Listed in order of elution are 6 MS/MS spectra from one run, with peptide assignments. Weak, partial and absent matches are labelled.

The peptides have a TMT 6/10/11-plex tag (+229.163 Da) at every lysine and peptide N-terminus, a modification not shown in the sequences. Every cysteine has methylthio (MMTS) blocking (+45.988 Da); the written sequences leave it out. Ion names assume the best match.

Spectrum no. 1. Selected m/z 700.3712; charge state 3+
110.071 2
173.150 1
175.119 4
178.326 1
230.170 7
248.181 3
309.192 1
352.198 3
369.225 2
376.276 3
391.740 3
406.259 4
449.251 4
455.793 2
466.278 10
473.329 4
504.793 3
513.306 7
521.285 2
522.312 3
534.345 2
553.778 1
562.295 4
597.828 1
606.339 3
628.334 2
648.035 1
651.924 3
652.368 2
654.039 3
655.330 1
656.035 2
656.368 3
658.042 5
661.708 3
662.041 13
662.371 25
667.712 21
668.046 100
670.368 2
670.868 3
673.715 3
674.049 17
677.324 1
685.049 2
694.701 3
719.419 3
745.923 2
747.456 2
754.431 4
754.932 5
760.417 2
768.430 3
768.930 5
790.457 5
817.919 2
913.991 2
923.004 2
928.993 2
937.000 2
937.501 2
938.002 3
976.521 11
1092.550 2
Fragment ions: y1 at 175.119; cleaved tag at 230.170; y3-NH3 at 352.198; y3 at 369.225; b5-H3PO4²⁺ at 406.259; y4-NH3 at 449.251; b6-H3PO4²⁺ at 455.793; y4 at 466.278; b7-H3PO4²⁺ at 513.306; b7-NH3²⁺ at 553.778; b7²⁺ at 562.295; b9-H3PO4²⁺ at 606.339; b9²⁺ at 655.330; precursor-H3PO4³⁺ at 667.712; b11-H3PO4²⁺ at 670.368; b11-H3PO4²⁺ iso1 at 670.868; precursor-NH3³⁺ at 694.701; y7 at 719.419; b13-H3PO4²⁺ at 768.430; y8 at 790.457; y10 at 976.521
Putative IDs:
1) LRRS[Phospho]SVN[Deamidated]GEAGPVPPPR (confidence 0.90)
PTMs: phosphorylation on S4 and deamidation on N7
Chemical formula: C84[13C]4H149N27[15N]O29P
Error: +1.4 ppm
Organism: Mus musculus
Observed mass: 2098.092 Da

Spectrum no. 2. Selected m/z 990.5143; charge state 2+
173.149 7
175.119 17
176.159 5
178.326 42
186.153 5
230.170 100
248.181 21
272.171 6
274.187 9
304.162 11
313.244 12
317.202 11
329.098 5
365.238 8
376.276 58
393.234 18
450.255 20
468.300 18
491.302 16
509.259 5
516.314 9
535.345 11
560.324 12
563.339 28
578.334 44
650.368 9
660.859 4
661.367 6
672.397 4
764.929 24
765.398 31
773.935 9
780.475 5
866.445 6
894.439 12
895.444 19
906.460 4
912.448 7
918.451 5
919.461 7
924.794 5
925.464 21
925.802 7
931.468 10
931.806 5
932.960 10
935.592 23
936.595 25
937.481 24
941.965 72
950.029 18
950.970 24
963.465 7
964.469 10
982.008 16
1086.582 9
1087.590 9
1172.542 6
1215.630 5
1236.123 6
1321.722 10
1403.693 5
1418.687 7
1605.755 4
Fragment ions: cleaved tag at 230.170; a1 at 365.238; y1 at 376.276; b1 at 393.234; b2 at 450.255; y2 at 491.302; a3 at 535.345; y3-H2O at 560.324; b3 at 563.339; y3 at 578.334; b4 at 650.368; b5 at 765.398; a6 at 866.445; b6 at 894.439; b6 iso1 at 895.444; y4 at 935.592; y4 iso1 at 936.595
Putative IDs:
1) YGISDECKSDK as its M+2 isotope (confidence 0.99)
PTMs: only the fixed ones
Chemical formula: C76[13C]12H143N16[15N]3O27S2
Organism: Mus musculus
Observed mass: 1979.014 Da (M+2 peak)

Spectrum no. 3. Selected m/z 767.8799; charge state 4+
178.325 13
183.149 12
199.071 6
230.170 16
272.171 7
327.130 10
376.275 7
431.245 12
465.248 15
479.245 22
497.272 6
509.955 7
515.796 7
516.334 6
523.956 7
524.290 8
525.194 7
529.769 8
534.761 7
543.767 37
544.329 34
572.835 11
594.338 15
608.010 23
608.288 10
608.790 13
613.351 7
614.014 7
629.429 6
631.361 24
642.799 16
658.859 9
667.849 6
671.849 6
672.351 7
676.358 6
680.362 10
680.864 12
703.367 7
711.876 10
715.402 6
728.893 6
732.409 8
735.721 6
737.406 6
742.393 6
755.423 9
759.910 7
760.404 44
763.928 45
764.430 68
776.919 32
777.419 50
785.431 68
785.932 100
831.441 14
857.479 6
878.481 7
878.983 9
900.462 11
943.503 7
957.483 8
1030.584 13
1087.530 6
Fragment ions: cleaved tag at 230.170; y2 at 272.171; b3 at 431.245; a4 at 516.334; y12³⁺ at 523.956; y12³⁺ iso1 at 524.290; b4 at 544.329; y8²⁺ at 594.338; b5-H2O at 613.351; y3 at 629.429; b5 at 631.361; y10-NH3²⁺ at 671.849; y10-NH3²⁺ iso1 at 672.351; y10²⁺ at 680.362; y10²⁺ iso1 at 680.864; a6 at 732.409; b6-H2O at 742.393; b6 at 760.404; y12-NH3²⁺ at 776.919; y12-NH3²⁺ iso1 at 777.419; y12²⁺ at 785.431; y12²⁺ iso1 at 785.932; b7 at 831.441; y14²⁺ at 878.481; y14²⁺ iso1 at 878.983; b8-H3PO4 at 900.462; b9-H3PO4 at 957.483
Putative IDs:
1) GGSISEAS[Phospho]GEESVPLGDRGSQ[Deamidated]EKPR (confidence 0.90)
PTMs: phosphorylation on S8 and deamidation on Q21
Chemical formula: C118[13C]8H209N34[15N]2O50P
Error: +1.3 ppm
Organism: Mus musculus
Observed mass: 3067.490 Da

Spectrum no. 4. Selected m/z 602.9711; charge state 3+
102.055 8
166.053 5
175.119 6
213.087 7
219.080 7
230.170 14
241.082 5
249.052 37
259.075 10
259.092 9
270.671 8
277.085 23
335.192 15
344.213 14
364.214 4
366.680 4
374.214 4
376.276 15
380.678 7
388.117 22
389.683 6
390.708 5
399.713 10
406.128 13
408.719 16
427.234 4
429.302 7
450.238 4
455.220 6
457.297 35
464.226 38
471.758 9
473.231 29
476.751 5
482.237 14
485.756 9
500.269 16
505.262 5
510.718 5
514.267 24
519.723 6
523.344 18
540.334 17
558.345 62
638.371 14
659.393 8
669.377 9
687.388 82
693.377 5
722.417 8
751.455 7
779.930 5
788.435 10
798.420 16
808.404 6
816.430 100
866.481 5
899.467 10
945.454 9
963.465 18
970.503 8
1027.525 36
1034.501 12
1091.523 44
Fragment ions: no assignments
Putative IDs: no confident match
Observed mass: 1805.891 Da

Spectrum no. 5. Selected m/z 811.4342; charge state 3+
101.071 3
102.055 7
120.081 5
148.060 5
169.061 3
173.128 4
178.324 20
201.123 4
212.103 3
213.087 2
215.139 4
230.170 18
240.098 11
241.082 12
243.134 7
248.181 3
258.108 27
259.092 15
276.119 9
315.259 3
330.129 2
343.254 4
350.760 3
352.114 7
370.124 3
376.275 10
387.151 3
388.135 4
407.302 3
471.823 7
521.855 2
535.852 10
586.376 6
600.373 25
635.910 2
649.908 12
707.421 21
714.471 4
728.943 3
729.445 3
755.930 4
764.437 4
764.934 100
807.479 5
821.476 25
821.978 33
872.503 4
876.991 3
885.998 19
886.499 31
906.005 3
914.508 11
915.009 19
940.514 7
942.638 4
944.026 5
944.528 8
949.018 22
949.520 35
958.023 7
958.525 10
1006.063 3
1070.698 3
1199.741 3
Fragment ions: no assignments
Putative IDs: unidentified
Observed mass: 2431.281 Da

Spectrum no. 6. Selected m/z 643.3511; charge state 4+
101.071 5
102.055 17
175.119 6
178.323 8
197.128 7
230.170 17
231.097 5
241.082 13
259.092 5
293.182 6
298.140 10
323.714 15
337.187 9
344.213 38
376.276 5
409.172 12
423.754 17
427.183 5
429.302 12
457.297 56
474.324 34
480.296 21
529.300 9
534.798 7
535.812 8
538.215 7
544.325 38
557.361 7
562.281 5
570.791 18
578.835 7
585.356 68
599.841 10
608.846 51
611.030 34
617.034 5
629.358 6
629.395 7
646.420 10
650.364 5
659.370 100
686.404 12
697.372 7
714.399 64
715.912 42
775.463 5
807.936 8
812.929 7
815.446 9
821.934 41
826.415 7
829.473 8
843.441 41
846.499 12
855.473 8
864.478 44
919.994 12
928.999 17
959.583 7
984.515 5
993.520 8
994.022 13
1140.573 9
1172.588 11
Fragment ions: imm Q at 101.071; imm E at 102.055; y1 at 175.119; cleaved tag at 230.170; int TE at 231.097; int Q[Ammonia-loss]E at 241.082; y4²⁺ at 323.714; b1 at 344.213; y6²⁺ at 423.754; a2 at 429.302; b2 at 457.297; y7²⁺ at 480.296; y8-NH3²⁺ at 535.812; y8²⁺ at 544.325; a3 at 557.361; b3 at 585.356; y9-H2O²⁺ at 599.841; y9²⁺ at 608.846; y4-NH3 at 629.395; y4 at 646.420; y10-H2O²⁺ at 650.364; y10²⁺ at 659.370; y11²⁺ at 715.912; y5 at 775.463; y13-H2O²⁺ at 807.936; y6-NH3 at 829.473; y6 at 846.499; y14-H2O²⁺ at 864.478; y15-H2O²⁺ at 928.999; y7 at 959.583; y16-H2O²⁺ at 984.515; y16²⁺ at 993.520; y16²⁺ iso1 at 994.022; b8 at 1140.573
Putative IDs:
1) NLQQ[Ammonia-loss]EISDLTEQIAEGGKR (confidence 0.55)
2) NLQEQ[Ammonia-loss]ISDLTEQIAEGGKR (confidence 0.15)
These differ by one swap of neighbours.
Observed mass: 2569.375 Da

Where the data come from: The sample derives from Mus musculus. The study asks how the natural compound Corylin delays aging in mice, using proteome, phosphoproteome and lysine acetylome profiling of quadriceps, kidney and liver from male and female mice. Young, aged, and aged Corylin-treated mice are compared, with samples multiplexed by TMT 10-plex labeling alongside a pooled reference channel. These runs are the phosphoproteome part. The sample: strain: C57BL/6J; material: quadriceps muscle; extract: TiO2 phosphopeptide enrichment (acetyl-lysine flow-through); sex: male; mixed groups: young, aged, aged + Corylin, pooled reference. Proteins were cut into peptides with trypsin. MS instrument: Orbitrap Fusion Lumos.